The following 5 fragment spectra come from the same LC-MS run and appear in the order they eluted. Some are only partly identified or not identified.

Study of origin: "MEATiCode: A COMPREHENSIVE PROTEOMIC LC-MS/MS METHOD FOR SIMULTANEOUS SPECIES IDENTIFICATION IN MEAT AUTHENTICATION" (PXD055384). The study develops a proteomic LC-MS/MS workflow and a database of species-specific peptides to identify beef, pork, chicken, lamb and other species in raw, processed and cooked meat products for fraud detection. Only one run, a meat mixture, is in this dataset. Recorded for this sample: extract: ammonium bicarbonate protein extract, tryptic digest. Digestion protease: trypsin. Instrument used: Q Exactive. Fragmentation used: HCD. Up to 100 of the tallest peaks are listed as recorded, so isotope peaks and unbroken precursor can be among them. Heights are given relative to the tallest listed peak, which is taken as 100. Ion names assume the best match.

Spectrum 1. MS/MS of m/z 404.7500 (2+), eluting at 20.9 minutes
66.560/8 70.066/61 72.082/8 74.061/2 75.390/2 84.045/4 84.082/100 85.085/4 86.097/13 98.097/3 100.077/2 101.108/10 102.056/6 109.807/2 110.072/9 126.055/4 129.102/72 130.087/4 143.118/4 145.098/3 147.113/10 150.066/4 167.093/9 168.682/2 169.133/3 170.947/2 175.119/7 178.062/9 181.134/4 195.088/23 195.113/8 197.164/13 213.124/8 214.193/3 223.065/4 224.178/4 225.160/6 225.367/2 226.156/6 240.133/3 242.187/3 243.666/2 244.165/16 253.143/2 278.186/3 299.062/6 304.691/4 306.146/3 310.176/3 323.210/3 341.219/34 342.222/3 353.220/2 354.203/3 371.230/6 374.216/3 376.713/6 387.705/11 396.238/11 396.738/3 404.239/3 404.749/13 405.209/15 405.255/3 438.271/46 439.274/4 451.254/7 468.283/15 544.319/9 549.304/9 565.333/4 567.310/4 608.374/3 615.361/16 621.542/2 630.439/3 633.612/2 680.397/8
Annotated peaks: 147.113 y1 +K, 244.165 y2 +P, 341.219 y3 +P, 438.271 y4 +P, 567.310 y5 +E, 680.397 y6 +I, 242.187 b2 +KI, 371.230 b3 +E, 468.283 b4 +P, 565.333 b5 +P, 129.102 y1-H2O, 130.087 y1-NH3, 226.156 y2-H2O, 323.210 y3-H2O, 549.304 y5-H2O, 224.178 b2-H2O, 225.160 b2-NH3, 353.220 b3-H2O, 354.203 b3-NH3, 451.254 b4-NH3, 101.108 a1, 214.193 a2, 396.238 precursor-NH3^2, 404.749 precursor^2, 195.113 int PP, 70.066 Imm-P, 84.045 Imm-E-H2O, 84.082 Imm-K-NH3, 86.097 Imm-L/I, 102.056 Imm-E, 85.085 Imm-K-NH3 13C, 342.222 y3 13C, 396.738 precursor-NH3^2 13C, 439.274 y4 13C
Hits:
- KIEPPPK (99%)
Precursor error: +0.0 ppm; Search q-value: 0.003; Residues the ladder does not order: none

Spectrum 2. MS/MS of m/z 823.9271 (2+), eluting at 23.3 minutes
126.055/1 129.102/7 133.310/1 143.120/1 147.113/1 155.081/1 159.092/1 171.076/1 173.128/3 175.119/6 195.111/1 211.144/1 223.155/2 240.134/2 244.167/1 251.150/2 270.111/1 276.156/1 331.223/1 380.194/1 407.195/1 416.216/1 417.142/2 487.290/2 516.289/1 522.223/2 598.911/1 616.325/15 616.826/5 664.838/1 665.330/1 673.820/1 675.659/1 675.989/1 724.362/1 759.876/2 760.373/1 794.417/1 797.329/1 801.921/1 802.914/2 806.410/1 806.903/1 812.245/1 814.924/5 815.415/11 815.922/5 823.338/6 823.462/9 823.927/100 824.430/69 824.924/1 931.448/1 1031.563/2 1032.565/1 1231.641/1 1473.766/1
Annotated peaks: 175.119 y1 +R, 331.223 y2 +R, 1031.563 y9, 516.289 y9^2, 1231.641 y11 +AE, 616.325 y11^2, 724.362 y13^2 +TD, 759.876 y14^2 +A, 416.216 b4, 931.448 b9, 664.838 y12-H2O^2, 665.330 y12-NH3^2, 814.924 precursor-H2O^2, 815.415 precursor-NH3^2, 823.927 precursor^2, 616.826 y11^2 13C, 760.373 y14^2 13C, 815.922 precursor-NH3^2 13C, 824.430 precursor^2 13C, 824.924 precursor^2 13C2, 1032.565 y9 13C
Hits:
- KATDAESEVASLNRR (99%)
Precursor error: +0.8 ppm; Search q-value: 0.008; Residues the ladder does not order: T3-D4, A5-E6, S7-V9, A10-N13

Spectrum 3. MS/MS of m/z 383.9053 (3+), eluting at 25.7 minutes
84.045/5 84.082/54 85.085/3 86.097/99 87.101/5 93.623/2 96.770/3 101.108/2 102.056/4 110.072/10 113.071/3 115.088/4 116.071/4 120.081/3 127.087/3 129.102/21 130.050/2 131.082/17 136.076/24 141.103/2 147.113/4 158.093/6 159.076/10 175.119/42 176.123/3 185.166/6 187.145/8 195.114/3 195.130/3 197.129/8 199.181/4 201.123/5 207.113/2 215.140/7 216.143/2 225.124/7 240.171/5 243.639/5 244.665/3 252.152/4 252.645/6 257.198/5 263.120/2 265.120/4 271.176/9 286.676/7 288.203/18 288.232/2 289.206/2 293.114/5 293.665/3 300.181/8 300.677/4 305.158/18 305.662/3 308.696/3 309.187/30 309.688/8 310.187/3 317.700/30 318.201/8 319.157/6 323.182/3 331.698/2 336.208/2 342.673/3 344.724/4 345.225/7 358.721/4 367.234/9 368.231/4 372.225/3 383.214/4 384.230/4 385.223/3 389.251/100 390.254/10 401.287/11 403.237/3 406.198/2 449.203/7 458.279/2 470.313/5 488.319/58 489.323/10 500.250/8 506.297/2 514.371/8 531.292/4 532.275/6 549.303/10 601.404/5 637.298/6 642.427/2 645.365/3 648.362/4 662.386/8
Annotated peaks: 175.119 y1 +R, 288.203 y2 +L, 389.251 y3 +T, 195.130 y3^2, 488.319 y4 +V, 244.665 y4^2, 601.404 y5 +I, 257.198 b2 +KK, 129.102 b2^2, 549.303 b4 +YE, 662.386 b5 +I, 331.698 b5^2, 158.093 y1-NH3, 271.176 y2-NH3, 372.225 y3-NH3, 470.313 y4-H2O, 240.171 b2-NH3, 403.237 b3-NH3, 531.292 b4-H2O, 532.275 b4-NH3, 645.365 b5-NH3, 323.182 b5-NH3^2, 101.108 a1, 187.145 int TL-CO, 197.129 int TL-H2O, 201.123 int VT, 215.140 int TL, 265.120 int YE-CO, 293.114 int YE, 406.198 int YEI, 84.045 Imm-E-H2O, 84.082 Imm-K-NH3, 86.097 Imm-L/I, 102.056 Imm-E, 136.076 Imm-Y, 85.085 Imm-K-NH3 13C, 87.101 Imm-L/I 13C, 176.123 y1 13C, 216.143 int TL 13C, 289.206 y2 13C, 390.254 y3 13C, 489.323 y4 13C
Hits:
- KKYEIVTLR (99%)
Precursor error: +2.0 ppm; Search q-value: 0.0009; Residues the ladder does not order: Y3-E4

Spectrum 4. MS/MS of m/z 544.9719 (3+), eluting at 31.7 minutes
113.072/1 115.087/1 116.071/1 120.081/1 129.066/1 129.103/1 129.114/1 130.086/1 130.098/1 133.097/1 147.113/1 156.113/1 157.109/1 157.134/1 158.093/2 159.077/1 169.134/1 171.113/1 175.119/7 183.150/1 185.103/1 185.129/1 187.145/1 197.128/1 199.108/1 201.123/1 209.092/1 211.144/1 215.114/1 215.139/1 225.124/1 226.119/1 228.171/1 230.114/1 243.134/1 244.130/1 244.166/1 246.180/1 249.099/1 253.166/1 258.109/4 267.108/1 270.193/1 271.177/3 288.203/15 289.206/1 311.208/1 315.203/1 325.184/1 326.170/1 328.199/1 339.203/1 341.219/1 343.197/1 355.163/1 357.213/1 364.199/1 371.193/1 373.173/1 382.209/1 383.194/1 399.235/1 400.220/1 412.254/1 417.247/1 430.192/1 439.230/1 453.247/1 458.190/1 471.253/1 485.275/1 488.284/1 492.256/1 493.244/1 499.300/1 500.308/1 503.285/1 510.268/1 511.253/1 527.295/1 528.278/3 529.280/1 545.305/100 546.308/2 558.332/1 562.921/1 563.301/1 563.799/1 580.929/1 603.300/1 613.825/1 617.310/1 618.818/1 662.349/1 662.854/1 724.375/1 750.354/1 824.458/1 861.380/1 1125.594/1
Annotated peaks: 147.113 y1 +K, 315.203 y3 +PA, 412.254 y4 +P, 1125.594 y10, 563.301 y10^2, 613.825 y11^2 +T, 662.349 y12^2 +P, 211.144 b2 +IP, 129.103 y1-H2O, 130.086 y1-NH3, 201.123 y2-NH3, 183.150 a2, 563.799 y10^2 13C, 662.854 y12^2 13C
Hits:
- IPVPTPDKMELPPAK (60%)

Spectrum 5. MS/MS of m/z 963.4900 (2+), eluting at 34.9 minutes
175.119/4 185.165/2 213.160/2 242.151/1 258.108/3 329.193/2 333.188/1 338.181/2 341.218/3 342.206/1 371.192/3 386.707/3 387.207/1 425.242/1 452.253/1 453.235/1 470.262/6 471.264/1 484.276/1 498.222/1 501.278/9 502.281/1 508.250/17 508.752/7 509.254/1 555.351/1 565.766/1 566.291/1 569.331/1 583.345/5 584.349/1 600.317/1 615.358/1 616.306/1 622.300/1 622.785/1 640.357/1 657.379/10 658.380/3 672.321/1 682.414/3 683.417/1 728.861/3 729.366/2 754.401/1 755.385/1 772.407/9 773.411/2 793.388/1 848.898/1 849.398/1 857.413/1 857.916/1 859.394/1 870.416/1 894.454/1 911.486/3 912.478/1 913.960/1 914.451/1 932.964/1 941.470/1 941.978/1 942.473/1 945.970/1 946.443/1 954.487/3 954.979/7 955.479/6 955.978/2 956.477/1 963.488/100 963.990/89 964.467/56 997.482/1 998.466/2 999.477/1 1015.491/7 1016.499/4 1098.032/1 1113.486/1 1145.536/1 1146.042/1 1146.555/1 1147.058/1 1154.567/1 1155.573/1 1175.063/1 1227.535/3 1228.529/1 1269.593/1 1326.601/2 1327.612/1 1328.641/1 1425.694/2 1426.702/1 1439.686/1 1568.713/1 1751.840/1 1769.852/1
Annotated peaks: 175.119 y1 +R, 333.188 y3 +GT, 501.278 y5 +PA, 657.379 y6 +R, 772.407 y7 +D, 1015.491 y10 +GAD, 508.250 y10^2, 565.766 y11^2 +D, 622.785 y12^2 +N, 672.321 y13^2 +V, 728.861 y14^2 +L, 793.388 y15^2 +E, 857.413 y16^2 +Q, 913.960 y17^2 +L, 213.160 b2 +VL, 341.218 b3 +Q, 470.262 b4 +E, 583.345 b5 +L, 682.414 b6 +V, 911.486 b8 +ND, 1154.567 b11 +GAD, 1269.593 b12 +D, 1425.694 b13 +R, 640.357 y6-NH3, 754.401 y7-H2O, 755.385 y7-NH3, 997.482 y10-H2O, 998.466 y10-NH3, 1113.486 y11-NH3, 1227.535 y12-NH3, 1326.601 y13-NH3, 1439.686 y14-NH3, 848.898 y16-NH3^2, 452.253 b4-H2O, 453.235 b4-NH3, 894.454 b8-NH3, 185.165 a2, 555.351 a5, 954.487 precursor-H2O^2, 954.979 precursor-NH3^2, 963.488 precursor^2, 242.151 int LQ, 258.108 int QE, 371.192 int LQE, 484.276 int LQEL, 471.264 b4 13C, 502.281 y5 13C, 508.752 y10^2 13C, 509.254 y10^2 13C2, 584.349 b5 13C, 658.380 y6 13C, 683.417 b6 13C, 729.366 y14^2 13C, 773.411 y7 13C, 849.398 y16-NH3^2 13C, 857.916 y16^2 13C, 955.479 precursor-NH3^2 13C, 955.978 precursor-NH3^2 13C2, 956.477 precursor-NH3^2 13C3, 963.990 precursor^2 13C, 999.477 y10-NH3 13C, 1016.499 y10 13C, 1155.573 b11 13C, 1228.529 y12-NH3 13C, 1327.612 y13-NH3 13C, 1426.702 b13 13C
Hits:
- VLQELVNDGADDRPAGTR (99%)
Precursor error: +2.7 ppm; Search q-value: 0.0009; Residues the ladder does not order: G9-D11, P14-A15, G16-T17